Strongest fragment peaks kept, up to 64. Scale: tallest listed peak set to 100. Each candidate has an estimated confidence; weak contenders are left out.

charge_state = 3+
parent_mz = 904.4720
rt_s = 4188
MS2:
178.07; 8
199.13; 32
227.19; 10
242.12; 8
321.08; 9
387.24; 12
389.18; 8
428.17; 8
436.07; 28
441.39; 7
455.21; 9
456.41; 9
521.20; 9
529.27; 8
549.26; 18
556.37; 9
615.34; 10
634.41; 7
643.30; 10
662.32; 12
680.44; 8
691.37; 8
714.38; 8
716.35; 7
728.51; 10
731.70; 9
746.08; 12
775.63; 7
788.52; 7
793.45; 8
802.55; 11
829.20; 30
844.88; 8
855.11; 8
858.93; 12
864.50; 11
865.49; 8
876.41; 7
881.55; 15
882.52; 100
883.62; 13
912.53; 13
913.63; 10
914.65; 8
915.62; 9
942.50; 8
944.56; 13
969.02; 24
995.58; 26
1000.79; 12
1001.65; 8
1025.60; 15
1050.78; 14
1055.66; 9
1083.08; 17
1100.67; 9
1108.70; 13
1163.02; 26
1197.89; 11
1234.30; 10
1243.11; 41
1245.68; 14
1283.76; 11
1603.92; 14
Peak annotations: 242.12 (y2) | 428.17 (y4) | 643.30 (y6) | 714.38 (y7) | 882.52 (y9) | 995.58 (y10) | 1108.70 (y11) | 1245.68 (y12) | 691.37 (y13++) | 855.11 (y16++) | 912.53 (y17++) | 969.02 (y18++) | 1025.60 (y19++) | 1243.11 (y22++) | 829.20 (y22+++) | 227.19 (b2) | 387.24 (b3) | 662.32 (b5) | 1603.92 (b13) | 802.55 (b13++) | 858.93 (b14++) | 915.62 (b15++) | 728.51 (b19+++) | 864.50 (y9-H2O) | 1234.30 (y22-H2O++) | 793.45 (b13-H2O++) | 199.13 (a2) | 634.41 (a5) | 1083.08 (y20++ or b19-H2O++) | 883.62 (y9 isotope)
Possible sequences:
- LIC[Carbamidomethyl]C[Carbamidomethyl]DILDVLDK[Label:13C(6)15N(2)]HLIPAANTGESK[Label:13C(6)15N(2)], probability 0.99
Modified residues: carbamidomethylation on C3, carbamidomethylation on C4, a heavy SILAC label on K12 and a heavy SILAC label on K24; Mass error: -2.3 ppm; Explained intensity: 59%; Source protein: 14-3-3 protein epsilon (YWHAE, P62258); Protein's organism: Homo sapiens; Observed mass: 2710.394 Da

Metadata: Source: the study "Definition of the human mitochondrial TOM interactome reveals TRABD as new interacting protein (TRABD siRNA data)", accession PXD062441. The material is from Homo sapiens. Experimental condition: strain: HEK293 Flp-In T-REx; material: whole cell lysate; medium: SILAC DMEM high glucose with 10% dialyzed FBS; time: 72 h after siRNA transfection; silac mix: TRABD siRNA versus non-targeting siRNA. Enzymatic digestion was performed using trypsin. Instrument used: Orbitrap Ascend. Fragmentation used: HCD. MS2 resolution: low (0.5 m/z tolerance).